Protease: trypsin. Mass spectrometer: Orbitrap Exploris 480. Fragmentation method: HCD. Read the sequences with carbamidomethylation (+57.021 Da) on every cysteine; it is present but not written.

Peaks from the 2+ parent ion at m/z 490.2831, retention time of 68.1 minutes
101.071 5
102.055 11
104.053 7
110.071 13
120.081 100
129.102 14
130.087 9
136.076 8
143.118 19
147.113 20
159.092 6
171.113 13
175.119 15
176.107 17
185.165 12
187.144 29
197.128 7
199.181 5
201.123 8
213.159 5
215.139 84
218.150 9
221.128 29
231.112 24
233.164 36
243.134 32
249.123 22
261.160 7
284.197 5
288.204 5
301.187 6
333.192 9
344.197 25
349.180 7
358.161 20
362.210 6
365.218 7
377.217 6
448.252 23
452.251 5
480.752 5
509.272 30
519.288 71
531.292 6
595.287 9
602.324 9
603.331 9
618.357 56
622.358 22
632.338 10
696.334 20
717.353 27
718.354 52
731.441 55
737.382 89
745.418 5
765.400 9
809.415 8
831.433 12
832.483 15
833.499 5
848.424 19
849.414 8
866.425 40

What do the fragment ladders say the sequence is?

Taking the precursor at m/z 490.2831 with its charge of 2+, we get a neutral mass of 978.552 Da.

Here is the y series, read from the C-terminus and starting from water plus a proton (19.018):
y1 175.119: +156.101 = R
y3 377.217: +202.098 = a gap consistent with T + T
y4 448.252: +71.035 = A
y5 519.288: +71.036 = A
y6 618.357: +99.069 = V
y7 731.441: +113.084 = L/I
y8 832.483: +101.042 = T
MH+ exceeds the last y ion by 147.08, corresponding to F

b ladder, starting at 1.007 for a proton, read from the N-terminus:
b2 249.123: +248.116 = tentatively F + T, order unknown
b3 362.210: +113.087 = L/I

These singly charged ions give only part of the sequence: FTLVAA<gap 202.098>R. L stands for leucine or isoleucine, which have the same mass.

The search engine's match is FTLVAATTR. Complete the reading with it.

The gap of 202.098 is TT, calculated 202.095.
Calculated mass 978.550 Da; observed 978.552 Da.

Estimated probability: 99%
Fragment assignments: imm. F = 120.081, y1 = 175.119, a2 = 221.128, b2-H2O = 231.112, b2 = 249.123, LVA internal = 284.197, b3-H2O = 344.197, b3 = 362.210, y3 = 377.217, y4 = 448.252, y5 = 519.288, y6 = 618.357, y7 = 731.441, y8 = 832.483
Looks chimeric with: LEDIGSFAK (2+), giving y1 = 147.113, y2 = 218.150, b2 = 243.134, b3 = 358.161, y3 = 365.218, y4 = 452.251, y5 = 509.272, y6 = 622.358, y7 = 737.382, y8 = 866.425